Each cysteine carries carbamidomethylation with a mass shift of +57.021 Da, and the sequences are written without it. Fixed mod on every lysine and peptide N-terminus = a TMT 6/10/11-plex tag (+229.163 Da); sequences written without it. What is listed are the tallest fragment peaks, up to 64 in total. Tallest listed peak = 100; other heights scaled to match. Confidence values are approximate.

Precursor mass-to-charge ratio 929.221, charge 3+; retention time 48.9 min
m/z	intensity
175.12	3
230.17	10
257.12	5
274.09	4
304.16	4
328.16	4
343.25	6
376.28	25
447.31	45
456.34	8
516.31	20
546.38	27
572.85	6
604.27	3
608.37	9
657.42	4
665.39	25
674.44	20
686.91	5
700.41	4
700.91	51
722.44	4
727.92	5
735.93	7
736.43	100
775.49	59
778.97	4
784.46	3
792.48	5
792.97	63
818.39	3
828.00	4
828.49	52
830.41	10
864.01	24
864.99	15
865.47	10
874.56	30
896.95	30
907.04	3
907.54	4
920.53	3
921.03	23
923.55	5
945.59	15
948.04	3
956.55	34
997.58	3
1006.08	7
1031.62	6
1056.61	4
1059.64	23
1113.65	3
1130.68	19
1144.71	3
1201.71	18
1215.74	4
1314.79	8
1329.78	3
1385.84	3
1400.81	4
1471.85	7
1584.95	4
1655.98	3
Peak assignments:
  230.17 tag ion
  257.12 int. ANA
  328.16 int. ANAA
  376.28 y1
  447.31 y2
  516.31 b5^2
  546.38 y3
  572.85 b6^2
  608.37 b7^2
  657.42 y4-NH3
  665.39 b8^2
  674.44 y4
  700.91 b9^2
  727.92 b10-NH3^2
  736.43 b10^2
  775.49 y5
  784.46 b11-NH3^2
  792.97 b11^2
  828.49 b12^2
  864.01 b13^2
  874.56 y6
  921.03 b14^2
  923.55 prec-NH3^3
  945.59 y7
  948.04 b15-NH3^2
  956.55 b15^2
  997.58 b16-NH3^2
  1006.08 b16^2
  1031.62 b5
  1056.61 b17^2
  1059.64 y8
  1113.65 y9-NH3
  1130.68 y9
  1144.71 b6
  1201.71 y10
  1215.74 b7
  1314.79 y11
  1329.78 b8
  1385.84 y12
  1400.81 b9
  1471.85 b10
  1584.95 b11
  1655.98 b12
First choice: SKLEDIANAALAANAVTQVAK
Posterior probability: 99%
Modifications: only the fixed ones; Calculated mass: 2784.6318 Da; Bonds covered: 16 of 20; Protein's organism: Rattus norvegicus; Precursor neutral mass: 2784.641 Da; Residues the ladder does not order: S1-D5

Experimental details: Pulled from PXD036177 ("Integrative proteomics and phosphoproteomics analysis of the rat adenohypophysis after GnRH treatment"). Sample source (organism): Rattus norvegicus. Recorded for this sample: material: adenohypophysis; multiplexed conditions: negative control and GnRH (gonadorelin) treated. Protease for the digest: trypsin. Acquired on Q Exactive HF with HCD.